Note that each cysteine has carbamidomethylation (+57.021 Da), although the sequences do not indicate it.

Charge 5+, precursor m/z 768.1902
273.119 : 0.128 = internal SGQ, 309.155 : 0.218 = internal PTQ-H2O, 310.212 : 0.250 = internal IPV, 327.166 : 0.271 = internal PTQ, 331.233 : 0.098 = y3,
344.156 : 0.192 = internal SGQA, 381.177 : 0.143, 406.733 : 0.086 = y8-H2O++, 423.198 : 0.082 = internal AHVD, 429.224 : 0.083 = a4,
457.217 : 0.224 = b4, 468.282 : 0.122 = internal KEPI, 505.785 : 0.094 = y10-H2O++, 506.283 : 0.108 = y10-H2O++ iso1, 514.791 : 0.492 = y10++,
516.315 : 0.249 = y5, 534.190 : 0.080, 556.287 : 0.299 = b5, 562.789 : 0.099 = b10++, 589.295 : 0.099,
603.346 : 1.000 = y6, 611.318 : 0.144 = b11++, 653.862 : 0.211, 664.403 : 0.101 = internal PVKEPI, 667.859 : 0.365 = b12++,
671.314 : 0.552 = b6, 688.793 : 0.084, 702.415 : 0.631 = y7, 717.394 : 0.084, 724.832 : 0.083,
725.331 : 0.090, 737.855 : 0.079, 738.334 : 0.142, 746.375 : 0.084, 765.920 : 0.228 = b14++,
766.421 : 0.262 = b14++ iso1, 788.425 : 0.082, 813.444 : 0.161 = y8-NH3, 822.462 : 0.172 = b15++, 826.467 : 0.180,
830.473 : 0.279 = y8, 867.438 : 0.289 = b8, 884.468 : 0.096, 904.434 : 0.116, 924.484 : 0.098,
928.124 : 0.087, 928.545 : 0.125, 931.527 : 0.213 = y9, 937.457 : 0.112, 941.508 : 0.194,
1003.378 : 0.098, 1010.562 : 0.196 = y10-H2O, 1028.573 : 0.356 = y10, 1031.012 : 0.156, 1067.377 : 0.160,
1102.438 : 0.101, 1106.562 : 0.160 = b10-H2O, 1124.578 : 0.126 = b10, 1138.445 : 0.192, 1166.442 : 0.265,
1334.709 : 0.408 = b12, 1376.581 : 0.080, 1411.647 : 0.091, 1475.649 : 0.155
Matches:
1. TFAHVDPVKEPIPVIPTCHYM(+15.99)M(+15.99)GGVPTQVSGQAIK (prob. 0.90)
Mods: oxidation on M21 and oxidation on M22
Formula: C171H270N44O50S3
Error: +1.2 ppm
Cleavages seen: 16 of 34
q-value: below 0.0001
Source protein: Succinate dehydrogenase flavoprotein subunit (sdhA, B6EHV2)
Protein positions: 337-371
Protein's organism: Aliivibrio salmonicida
Residues the ladder does not order: T1-H4, P7-V8, K9-E10, P13-V14, P16-V25, G31-Q32, A33-K35

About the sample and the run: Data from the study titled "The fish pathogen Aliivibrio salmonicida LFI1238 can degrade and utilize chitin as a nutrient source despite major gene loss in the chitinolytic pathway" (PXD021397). The analysed material came from Aliivibrio salmonicida LFI1238. Sample conditions: strain: LFI1238; medium: minimal medium with 1% beta-chitin as sole carbon source; time: mid-exponential phase. Cleavage enzyme: trypsin. Setup: Q Exactive, HCD.